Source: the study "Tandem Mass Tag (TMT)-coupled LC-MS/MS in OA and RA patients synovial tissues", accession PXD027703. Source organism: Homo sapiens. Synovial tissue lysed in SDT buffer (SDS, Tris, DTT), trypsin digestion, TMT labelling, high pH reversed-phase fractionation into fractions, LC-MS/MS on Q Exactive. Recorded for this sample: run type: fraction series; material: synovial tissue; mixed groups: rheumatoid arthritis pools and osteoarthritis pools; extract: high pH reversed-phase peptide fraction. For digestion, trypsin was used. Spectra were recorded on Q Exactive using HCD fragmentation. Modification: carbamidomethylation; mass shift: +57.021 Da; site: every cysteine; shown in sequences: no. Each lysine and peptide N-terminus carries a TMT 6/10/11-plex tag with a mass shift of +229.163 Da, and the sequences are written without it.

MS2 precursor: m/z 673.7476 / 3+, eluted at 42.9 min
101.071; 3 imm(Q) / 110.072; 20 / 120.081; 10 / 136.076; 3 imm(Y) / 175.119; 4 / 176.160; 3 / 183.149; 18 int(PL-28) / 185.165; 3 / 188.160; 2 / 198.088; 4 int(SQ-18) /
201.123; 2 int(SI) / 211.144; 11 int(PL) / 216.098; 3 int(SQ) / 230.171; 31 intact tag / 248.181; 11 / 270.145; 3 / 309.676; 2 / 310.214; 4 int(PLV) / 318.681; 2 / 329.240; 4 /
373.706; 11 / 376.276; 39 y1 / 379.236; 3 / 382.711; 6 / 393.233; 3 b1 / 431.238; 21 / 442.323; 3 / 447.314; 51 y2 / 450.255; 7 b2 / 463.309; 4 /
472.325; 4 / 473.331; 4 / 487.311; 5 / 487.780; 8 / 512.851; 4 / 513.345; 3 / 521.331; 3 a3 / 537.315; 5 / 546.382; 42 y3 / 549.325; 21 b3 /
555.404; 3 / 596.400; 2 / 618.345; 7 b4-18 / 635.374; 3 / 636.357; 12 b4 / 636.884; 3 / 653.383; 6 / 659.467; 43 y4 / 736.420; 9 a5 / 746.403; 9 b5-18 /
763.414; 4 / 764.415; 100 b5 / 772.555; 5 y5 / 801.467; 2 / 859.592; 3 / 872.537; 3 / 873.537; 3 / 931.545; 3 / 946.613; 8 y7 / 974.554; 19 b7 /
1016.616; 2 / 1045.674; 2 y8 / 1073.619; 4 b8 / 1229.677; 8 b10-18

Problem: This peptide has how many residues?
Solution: 15 residues long.

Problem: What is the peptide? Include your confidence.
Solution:
1. YGVSQPLVSSIIVAK 0.99

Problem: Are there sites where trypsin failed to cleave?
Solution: None.